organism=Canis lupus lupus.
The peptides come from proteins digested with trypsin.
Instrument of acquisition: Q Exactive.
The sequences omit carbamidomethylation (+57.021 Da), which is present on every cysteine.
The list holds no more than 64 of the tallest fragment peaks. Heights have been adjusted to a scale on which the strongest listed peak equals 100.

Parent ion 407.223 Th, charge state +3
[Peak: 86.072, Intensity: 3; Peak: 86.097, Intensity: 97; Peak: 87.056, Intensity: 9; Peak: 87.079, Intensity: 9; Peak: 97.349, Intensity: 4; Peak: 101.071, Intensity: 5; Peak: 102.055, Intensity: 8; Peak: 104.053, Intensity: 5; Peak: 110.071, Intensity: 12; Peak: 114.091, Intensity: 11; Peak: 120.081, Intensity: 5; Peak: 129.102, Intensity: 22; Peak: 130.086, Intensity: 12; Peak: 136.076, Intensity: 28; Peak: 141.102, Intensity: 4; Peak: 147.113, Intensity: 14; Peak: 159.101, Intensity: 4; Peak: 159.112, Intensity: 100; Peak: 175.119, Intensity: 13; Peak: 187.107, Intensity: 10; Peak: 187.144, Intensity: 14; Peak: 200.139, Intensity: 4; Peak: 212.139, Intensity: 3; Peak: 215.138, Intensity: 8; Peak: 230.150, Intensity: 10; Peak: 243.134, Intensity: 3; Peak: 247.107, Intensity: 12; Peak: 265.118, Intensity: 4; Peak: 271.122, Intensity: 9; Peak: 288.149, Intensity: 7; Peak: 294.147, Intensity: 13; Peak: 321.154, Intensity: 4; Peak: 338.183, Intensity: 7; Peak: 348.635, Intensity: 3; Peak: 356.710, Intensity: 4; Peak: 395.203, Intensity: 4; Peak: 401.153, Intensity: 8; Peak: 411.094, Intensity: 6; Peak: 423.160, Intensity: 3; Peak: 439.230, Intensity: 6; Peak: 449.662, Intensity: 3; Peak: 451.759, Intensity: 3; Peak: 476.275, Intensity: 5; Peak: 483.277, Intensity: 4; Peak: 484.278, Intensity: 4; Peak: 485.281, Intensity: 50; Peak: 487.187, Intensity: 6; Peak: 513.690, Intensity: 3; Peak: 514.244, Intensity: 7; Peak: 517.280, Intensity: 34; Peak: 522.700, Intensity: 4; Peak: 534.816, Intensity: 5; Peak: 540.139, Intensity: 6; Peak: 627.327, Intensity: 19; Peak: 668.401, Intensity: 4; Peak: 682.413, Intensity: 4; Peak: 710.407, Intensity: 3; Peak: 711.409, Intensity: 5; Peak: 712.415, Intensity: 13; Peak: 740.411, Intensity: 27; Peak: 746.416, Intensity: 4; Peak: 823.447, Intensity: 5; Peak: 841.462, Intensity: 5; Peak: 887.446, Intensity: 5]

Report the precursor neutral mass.
Mass (neutral) 1218.647 Da, computed as (m/z − 1.00728) × 3.

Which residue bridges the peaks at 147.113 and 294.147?
Peak-to-peak difference 147.034; matches methionine (M) with oxidation, residue mass 147.035.

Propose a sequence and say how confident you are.
SVMRPELIM[Oxidation]K
Conf.: 98%

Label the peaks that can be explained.
147.11 = y1, 294.15 = y2, 746.42 = y6, 451.76 = y7 2+, 517.28 = y8 2+, 187.11 = b2, 129.10 = y1-H2O, 130.09 = y1-NH3, 230.15 = y2-CH4SO, 682.41 = y6-CH4SO, 485.28 = y8-CH4SO 2+, 159.11 = a2, 514.24 = internal MRPE, 86.10 = L/I immonium, 102.06 = E immonium, 104.05 = M immonium

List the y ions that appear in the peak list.
y1, y2, y6, y7 and y8.

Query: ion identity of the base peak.
Peak m/z 159.112 -> a2: the first 2 residues (SV), charge 1+, minus CO.